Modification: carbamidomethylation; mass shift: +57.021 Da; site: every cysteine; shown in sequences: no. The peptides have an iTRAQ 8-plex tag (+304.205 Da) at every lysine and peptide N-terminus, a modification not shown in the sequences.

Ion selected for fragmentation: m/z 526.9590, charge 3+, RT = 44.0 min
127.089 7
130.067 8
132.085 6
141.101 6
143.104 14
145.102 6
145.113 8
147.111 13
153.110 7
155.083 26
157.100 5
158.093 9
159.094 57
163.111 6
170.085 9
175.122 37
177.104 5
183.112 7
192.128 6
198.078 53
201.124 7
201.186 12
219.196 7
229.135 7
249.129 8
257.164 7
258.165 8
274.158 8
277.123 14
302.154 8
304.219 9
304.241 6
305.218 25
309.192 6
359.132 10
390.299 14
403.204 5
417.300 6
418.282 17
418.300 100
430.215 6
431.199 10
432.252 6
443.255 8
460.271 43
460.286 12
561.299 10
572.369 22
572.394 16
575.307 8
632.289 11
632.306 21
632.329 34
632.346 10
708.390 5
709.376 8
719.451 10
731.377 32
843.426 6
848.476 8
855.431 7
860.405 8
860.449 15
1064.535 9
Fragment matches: 127.089: int. PG-CO, 155.083: int. PG, 158.093: y1-NH3, 159.094: W immonium, 175.122: y1, 257.164: y2-NH3, 277.123: int. FE, 302.154: int. PGF, 390.299: a1, 418.300: b1, 460.271: y3, 572.369: b3, 575.307: y4, 632.306: y5, 719.451: b4, 731.377: y6, 848.476: b5, 1064.535: y9
Sequence: LPGFEVGDWVR
Confidence: 0.99
Monoisotopic mass: 1577.8509 Da
Matched intensity: 48%
Residues whose order the peaks leave open: W9-V10

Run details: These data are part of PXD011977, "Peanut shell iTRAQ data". The material is from Arachis hypogaea. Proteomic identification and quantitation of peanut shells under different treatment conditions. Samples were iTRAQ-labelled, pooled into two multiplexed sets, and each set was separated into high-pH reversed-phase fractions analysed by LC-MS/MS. Conditions of this sample: run type: fraction series; material: shell; extract: high-pH reversed-phase peptide fraction; itraq channels: mixed treatment conditions. Enzyme: trypsin. Recorded on TripleTOF 5600.